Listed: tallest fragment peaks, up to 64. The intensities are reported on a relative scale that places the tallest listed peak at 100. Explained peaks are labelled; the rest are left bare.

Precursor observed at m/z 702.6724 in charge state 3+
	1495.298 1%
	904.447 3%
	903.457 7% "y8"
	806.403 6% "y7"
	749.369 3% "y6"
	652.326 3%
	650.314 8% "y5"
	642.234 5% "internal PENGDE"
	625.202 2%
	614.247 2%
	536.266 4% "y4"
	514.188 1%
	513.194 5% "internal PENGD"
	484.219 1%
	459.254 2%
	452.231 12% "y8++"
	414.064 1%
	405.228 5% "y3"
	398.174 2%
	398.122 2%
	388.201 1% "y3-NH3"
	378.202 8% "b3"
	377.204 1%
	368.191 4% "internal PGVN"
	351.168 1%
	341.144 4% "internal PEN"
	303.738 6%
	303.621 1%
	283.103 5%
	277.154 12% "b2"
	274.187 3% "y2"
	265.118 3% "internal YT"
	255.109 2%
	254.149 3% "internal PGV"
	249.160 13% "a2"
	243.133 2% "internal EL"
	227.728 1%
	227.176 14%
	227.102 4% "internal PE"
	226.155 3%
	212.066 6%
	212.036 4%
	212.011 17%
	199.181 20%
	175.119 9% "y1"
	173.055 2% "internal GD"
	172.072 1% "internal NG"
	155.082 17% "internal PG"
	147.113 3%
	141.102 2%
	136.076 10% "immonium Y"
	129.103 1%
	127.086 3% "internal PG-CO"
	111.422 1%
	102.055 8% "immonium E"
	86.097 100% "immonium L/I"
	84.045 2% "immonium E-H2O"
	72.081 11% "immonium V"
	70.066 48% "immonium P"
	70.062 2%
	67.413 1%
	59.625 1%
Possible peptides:
1) IYTPENGDELAPGVNMMVR - confident
Elemental formula: C90H144N24O30S2
Explained intensity: 74%
Cleavages seen: 10 of 18
From protein: DNA-directed RNA polymerase subunit beta (rpoB, A0A3F3HHE0)
Residues: 890-908
Species: Fructobacillus tropaeoli
Observed mass: 2104.995 Da

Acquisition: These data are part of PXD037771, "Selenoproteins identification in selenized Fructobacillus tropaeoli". Material from Fructobacillus tropaeoli was analysed. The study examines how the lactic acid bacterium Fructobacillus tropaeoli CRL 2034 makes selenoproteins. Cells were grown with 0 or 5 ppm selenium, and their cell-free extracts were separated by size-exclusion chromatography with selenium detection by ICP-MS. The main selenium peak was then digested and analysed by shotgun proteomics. Conditions of this sample: strain: CRL 2034; material: cell-free extract; medium: MRSf; time: 24 h growth; extract: size-exclusion chromatography selenium peak fraction, trypsin digest. The proteins were cleaved with trypsin. The spectra come from Q Exactive HF, and fragmentation was by HCD.